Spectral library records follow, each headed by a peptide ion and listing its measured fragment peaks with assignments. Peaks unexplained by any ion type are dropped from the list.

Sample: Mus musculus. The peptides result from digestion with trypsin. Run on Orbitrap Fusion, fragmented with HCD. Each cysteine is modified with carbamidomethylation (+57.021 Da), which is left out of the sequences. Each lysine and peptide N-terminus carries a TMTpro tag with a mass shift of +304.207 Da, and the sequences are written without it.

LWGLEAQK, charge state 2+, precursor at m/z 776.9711
(102.06,7) = imm. E
(244.11,7) = int. WG
(305.22,53) = whole tag
(390.31,29) = a1
(418.30,97) = b1
(451.32,100) = y1
(562.35,8) = y2-NH3
(576.39,16) = a2
(579.38,24) = y2
(604.38,25) = b2
(650.42,41) = y3
(661.40,30) = b3
(746.49,17) = a4
(761.46,21) = y4-H2O
(768.46,8) = precursor-NH3^2+
(774.49,33) = b4
(779.46,27) = y4
(892.54,8) = y5
(903.53,42) = b5
(949.57,34) = y6
(974.57,27) = b6
(1102.62,26) = b7
(1135.65,47) = y7
How sure: 99%